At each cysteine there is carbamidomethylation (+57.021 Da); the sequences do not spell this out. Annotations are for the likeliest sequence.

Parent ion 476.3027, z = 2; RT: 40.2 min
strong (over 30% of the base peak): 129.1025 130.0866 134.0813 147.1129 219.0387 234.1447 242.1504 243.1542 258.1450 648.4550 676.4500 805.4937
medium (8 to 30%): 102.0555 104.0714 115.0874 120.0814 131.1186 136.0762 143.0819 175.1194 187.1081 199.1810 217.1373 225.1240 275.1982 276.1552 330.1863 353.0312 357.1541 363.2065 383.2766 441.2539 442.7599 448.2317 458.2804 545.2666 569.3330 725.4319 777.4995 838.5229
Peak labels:
ion	m/z
y1	147.11
y2	276.16
y5	569.33
y6	725.43
y7	838.52
b3	383.28
b6	676.45
b7	805.49
y1-H2O	129.10
y1-NH3	130.09
y2-H2O	258.15
a2	199.18
a6	648.46
a7	777.50
imm. E	102.06
Hits: {"ILRPPVEK": 0.99}
Mods: none; Mass error: -0.5 ppm; Source protein: Terminal uridylyltransferase 7 (TUT7, Q5VYS8); Residues: 1432-1439; Measured neutral mass: 950.591 Da; Order taken from the database: P4-V6

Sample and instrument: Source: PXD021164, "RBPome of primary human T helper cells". The sample was obtained from Homo sapiens. The proteins underwent trypsin digestion. Instrument and fragmentation method: Q Exactive HF, HCD.